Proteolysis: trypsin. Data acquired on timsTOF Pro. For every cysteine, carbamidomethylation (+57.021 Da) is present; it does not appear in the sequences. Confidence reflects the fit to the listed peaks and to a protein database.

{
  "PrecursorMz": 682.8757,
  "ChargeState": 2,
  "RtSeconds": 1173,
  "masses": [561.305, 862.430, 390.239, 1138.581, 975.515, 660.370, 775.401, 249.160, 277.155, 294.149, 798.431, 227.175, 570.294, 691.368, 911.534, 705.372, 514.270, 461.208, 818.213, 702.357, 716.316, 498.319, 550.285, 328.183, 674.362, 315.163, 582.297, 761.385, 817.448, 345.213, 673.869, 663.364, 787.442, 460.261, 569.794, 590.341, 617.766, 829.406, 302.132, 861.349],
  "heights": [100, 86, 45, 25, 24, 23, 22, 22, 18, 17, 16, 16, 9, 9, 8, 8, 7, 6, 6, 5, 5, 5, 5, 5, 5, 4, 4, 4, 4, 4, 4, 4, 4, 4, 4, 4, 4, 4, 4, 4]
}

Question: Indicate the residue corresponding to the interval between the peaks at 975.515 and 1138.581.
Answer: The difference is 163.066, which corresponds to tyrosine (Y), residue mass 163.063.

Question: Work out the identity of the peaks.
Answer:
- 294.15: y2+ +M(+15.99)K
- 561.31: y5+ +PGI
- 660.37: y6+ +V
- 775.40: y7+ +D
- 862.43: y8+ +S
- 975.52: y9+ +I
- 1138.58: y10+ +Y
- 569.79: y10++
- 227.18: b2+ +LI
- 390.24: b3+ +Y
- 798.43: y8-CH4SO+
- 673.87: precursor-H2O++
- 674.36: precursor-NH3++
- 249.16: int. IY-CO
- 277.16: int. IY
- 302.13: int. SDV

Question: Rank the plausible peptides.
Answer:
* LIYISDVPGIM(+15.99)K (confident)